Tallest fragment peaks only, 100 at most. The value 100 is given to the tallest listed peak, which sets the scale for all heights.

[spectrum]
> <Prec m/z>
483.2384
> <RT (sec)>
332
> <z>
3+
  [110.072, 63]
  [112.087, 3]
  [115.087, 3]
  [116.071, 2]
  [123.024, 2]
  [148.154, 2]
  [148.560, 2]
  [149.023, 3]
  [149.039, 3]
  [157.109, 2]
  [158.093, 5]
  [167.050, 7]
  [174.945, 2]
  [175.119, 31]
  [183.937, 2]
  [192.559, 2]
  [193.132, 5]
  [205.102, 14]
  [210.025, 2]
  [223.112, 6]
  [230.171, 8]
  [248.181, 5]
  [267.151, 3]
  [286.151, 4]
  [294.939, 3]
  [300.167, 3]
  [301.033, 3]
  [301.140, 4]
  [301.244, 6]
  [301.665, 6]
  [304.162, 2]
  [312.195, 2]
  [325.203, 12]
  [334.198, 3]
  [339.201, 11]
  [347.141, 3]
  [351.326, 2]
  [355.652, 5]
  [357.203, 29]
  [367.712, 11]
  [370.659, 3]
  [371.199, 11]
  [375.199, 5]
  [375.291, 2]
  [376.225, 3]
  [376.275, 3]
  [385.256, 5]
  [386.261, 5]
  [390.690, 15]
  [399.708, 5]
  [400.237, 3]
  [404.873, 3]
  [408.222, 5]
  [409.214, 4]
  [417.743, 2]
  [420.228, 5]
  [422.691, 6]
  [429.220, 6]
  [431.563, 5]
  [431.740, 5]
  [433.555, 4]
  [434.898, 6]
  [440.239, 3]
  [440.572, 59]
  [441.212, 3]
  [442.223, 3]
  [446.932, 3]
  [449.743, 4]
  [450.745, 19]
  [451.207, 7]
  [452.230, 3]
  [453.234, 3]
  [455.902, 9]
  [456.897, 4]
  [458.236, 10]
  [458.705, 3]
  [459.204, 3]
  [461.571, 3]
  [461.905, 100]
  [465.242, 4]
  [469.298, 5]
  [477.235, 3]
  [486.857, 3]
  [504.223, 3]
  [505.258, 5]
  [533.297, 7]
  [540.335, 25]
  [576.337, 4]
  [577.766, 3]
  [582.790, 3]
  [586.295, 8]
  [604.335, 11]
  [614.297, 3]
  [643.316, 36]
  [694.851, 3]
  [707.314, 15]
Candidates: {"(+229.16)-VGM(+15.99)AHGQM(+15.99)AER": 0.99}
PTMs: a TMT 6/10/11-plex tag on the N-terminus, oxidation on M3 and oxidation on M8; Monoisotopic mass: 1446.6911 Da; Backbone bonds with an ion: 8 of 10; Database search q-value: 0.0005; Source protein: Transcription-repair-coupling factor (mfd, A0ABX6NC67); Location: 869-879; Organism: Oceanidesulfovibrio marinus; Order not shown by the fragments: V1-G2, Q7-M8
Fragment assignments: 175.119 (y1), 304.162 (y2), 375.199 (y3), 707.314 (y6), 422.691 (y7++), 386.261 (b2), 533.297 (b3), 604.335 (b4), 371.199 (b5++), 399.708 (b6++), 157.109 (y1-H2O), 158.093 (y1-NH3), 286.151 (y2-H2O), 458.236 (y4-CH4SO), 504.223 (y4-H2O), 586.295 (y5-CH4SO), 643.316 (y6-CH4SO), 390.690 (y7-CH4SO++), 469.298 (b3-CH4SO), 540.335 (b4-CH4SO), 301.244 (a1), 576.337 (a4), 461.905 (prec-CH4SO+++), 477.235 (prec-H2O+++), 347.141 (internal QM(+15.99)A), 110.072 (imm. H), 112.087 (imm. R-NH3), 230.171 (cleaved tag)

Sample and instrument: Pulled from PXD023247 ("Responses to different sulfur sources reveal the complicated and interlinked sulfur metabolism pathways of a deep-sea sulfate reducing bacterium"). Organism of origin: Oceanidesulfovibrio marinus. Sample details: run type: fraction series; strain: CS1; material: cells. The protease here was trypsin. Fragmentation by HCD; spectra measured on Q Exactive Plus.